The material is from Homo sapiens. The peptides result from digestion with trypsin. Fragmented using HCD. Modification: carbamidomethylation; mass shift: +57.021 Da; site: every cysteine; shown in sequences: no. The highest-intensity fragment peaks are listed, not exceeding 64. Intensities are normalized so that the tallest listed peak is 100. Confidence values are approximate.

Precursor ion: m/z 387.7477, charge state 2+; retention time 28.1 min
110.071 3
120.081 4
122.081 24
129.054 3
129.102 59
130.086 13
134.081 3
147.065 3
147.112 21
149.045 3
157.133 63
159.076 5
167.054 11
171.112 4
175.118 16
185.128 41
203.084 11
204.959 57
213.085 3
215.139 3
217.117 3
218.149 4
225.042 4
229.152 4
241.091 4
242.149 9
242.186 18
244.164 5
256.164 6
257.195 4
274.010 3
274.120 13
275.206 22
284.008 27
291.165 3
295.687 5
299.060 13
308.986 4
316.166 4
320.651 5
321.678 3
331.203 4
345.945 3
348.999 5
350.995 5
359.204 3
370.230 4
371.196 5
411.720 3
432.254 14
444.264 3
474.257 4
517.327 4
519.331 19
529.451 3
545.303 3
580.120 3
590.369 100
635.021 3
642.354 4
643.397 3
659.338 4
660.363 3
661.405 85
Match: LAAMIKK, 95%
Mods: none
Formula: C35H67N9O8S
Precursor error: -3.2 ppm
Share of listed intensity explained: 61%
Backbone bonds with an ion: 5 of 6
Source protein: Dexamethasone-induced Ras-related protein 1 (RASD1, Q9Y272)
Precursor neutral mass: 773.481 Da
Order not shown by the fragments: M4-I5
What each peak is:
- 129.10: y1-18
- 130.09: y1-17
- 147.11: y1
- 157.13: a2
- 185.13: b2
- 203.08: int AM
- 242.19: int IK
- 256.16: b3
- 257.20: y2-18
- 274.12: int AAM
- 275.21: y2
- 295.69: y5(2+)
- 316.17: int AMI
- 331.20: y6(2+)
- 444.26: int AMIK
- 519.33: y4
- 590.37: y5
- 661.41: y6